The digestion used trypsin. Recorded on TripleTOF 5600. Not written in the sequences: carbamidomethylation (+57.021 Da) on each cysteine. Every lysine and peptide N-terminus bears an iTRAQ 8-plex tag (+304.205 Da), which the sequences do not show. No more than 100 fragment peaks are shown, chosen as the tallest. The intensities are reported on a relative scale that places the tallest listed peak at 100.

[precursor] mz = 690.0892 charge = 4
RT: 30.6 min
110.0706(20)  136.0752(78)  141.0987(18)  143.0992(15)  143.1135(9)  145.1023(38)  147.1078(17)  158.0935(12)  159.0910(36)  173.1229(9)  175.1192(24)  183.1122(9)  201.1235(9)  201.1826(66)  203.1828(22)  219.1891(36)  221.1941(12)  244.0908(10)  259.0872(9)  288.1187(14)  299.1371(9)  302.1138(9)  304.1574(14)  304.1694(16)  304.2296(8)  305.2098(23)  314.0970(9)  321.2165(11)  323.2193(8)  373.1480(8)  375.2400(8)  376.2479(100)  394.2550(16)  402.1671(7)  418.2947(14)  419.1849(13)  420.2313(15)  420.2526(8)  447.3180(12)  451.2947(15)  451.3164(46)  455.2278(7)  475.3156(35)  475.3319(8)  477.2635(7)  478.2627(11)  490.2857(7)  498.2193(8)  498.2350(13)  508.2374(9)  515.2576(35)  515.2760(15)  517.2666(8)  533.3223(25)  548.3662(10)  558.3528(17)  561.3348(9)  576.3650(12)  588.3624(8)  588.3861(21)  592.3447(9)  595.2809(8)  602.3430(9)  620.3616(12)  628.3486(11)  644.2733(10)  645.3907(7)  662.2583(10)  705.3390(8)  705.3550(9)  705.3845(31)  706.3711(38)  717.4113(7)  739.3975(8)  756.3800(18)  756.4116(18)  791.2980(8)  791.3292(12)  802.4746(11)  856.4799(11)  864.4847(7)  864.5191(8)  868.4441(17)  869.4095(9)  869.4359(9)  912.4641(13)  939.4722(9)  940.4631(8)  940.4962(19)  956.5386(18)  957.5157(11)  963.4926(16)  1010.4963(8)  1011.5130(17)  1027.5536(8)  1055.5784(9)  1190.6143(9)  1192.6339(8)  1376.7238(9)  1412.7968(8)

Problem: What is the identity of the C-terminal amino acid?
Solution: It is lysine (K).

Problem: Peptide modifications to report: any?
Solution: None to report.

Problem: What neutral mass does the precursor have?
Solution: First m/z − 1.00728, then × 4: 2756.328 Da.

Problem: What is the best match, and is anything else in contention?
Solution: AVTSQDGMTADWYYFEHK [secure]

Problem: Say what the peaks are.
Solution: 110.0706 [immonium H]; 136.0752 [immonium Y]; 159.0910 [immonium W]; 288.1187 [internal TAD]; 305.2098 [whole tag]; 373.1480 [internal ADW]; 376.2479 [b1]; 447.3180 [a2]; 451.3164 [y1]; 475.3156 [b2]; 548.3662 [a3]; 558.3528 [b3-H2O]; 576.3650 [b3]; 588.3861 [y2]; 645.3907 [b4-H2O]; 717.4113 [y3]; 864.4847 [y4]; 963.4926 [b7]; 1027.5536 [y5]; 1190.6143 [y6]

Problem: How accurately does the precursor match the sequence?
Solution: A theoretical m/z of 690.0914 puts the error at -3.2 ppm.

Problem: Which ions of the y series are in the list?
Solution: y1, y2, y3, y4, y5 and y6.

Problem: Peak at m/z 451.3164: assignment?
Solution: m/z 451.3164 represents y1, namely the last residue (K), charge 1+.